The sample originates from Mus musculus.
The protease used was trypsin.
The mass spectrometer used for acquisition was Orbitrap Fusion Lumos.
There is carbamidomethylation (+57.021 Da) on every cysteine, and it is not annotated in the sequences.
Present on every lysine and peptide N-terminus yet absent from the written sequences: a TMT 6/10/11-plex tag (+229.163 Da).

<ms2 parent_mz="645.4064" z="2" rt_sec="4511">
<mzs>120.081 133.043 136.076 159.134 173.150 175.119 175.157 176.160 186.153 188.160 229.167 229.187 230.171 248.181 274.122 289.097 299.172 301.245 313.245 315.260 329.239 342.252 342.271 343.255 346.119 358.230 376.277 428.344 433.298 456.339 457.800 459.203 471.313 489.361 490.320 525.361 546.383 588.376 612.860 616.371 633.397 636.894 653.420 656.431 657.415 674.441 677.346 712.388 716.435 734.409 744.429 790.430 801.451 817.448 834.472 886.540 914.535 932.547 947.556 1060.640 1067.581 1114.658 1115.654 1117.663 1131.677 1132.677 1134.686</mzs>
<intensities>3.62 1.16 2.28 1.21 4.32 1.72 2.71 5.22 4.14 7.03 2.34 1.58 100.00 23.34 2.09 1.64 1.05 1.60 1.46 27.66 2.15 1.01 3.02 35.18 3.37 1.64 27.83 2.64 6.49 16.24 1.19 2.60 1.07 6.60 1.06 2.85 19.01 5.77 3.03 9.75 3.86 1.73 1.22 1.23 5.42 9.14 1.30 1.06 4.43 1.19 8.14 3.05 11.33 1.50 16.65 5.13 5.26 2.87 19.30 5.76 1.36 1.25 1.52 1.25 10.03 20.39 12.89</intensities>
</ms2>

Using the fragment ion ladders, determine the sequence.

In neutral form, the 2+ precursor at m/z 645.4064 has a mass of 1288.798 Da.

Take water plus a proton (19.018) as the start and read the y series from the C-terminus:
y1 376.277: +357.259 = K(+229.16)
y2 489.361: +113.084 = L/I
y3 546.383: +57.022 = G
y4 674.441: +128.058 = Q
y5 834.472: +160.031 = C(+57.02)
y6 947.556: +113.084 = L/I
From the last y ion to the whole peptide (MH+): 342.25 = L/I with the terminal +229.16

We read the b series from the N-terminus, starting from a proton (1.007):
b1 343.255: +342.248 = L/I with the terminal +229.16
b2 456.339: +113.084 = L/I
b3 616.371: +160.032 = C(+57.02)
b4 744.429: +128.058 = Q
b5 801.451: +57.022 = G
b6 914.535: +113.084 = L/I
What is left from the last b ion to MH+ less water: 357.26 = K(+229.16)

Assigned peptide ILCQGLK, theoretical mass 1288.794 Da. Caveat: nothing in these steps tells L from I.

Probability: 0.98
Labelled peaks: 376.277 y1, 489.361 y2, 546.383 y3, 674.441 y4, 834.472 y5, 947.556 y6, 343.255 b1, 456.339 b2, 616.371 b3, 744.429 b4, 801.451 b5, 914.535 b6, 656.431 y4-H2O, 657.415 y4-NH3, 817.448 y5-NH3, 315.260 a1, 428.344 a2, 588.376 a3, 716.435 a4, 886.540 a6, 636.894 precursor-NH3^2, 274.122 internal LC, 289.097 internal CQ, 299.172 internal QGL, 346.119 internal CQG, 459.203 internal LCQG, 133.043 imm. C(cam), 230.171 intact tag